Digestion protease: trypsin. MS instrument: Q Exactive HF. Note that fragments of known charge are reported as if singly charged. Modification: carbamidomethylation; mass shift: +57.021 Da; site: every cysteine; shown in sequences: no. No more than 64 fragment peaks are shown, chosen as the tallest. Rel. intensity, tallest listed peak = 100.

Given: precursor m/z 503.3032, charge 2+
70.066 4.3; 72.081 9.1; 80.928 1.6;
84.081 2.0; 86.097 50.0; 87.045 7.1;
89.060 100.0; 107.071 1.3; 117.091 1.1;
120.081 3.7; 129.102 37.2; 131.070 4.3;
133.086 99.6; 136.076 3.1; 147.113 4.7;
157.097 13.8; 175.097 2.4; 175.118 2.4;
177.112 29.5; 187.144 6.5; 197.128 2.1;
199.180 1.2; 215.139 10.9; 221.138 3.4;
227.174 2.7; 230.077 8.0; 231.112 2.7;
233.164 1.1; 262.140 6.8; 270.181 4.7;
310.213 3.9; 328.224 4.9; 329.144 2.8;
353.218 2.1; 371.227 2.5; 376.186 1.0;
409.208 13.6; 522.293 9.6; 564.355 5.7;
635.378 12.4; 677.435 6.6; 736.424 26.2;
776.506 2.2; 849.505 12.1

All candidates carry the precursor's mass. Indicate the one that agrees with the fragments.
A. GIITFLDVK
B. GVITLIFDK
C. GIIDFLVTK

Candidate B.

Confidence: very high
Fragment ions:
  72.081 immonium V
  84.081 immonium K-NH3
  86.097 immonium L/I
  120.081 immonium F
  129.102 a2
  147.113 y1
  157.097 b2
  262.140 y2
  270.181 b3
  310.213 int ITL-H2O
  328.224 int ITL
  353.218 b4-H2O
  371.227 b4
  376.186 int IFD
  409.208 y3
  522.293 y4
  635.378 y5
  736.424 y6
  849.505 y7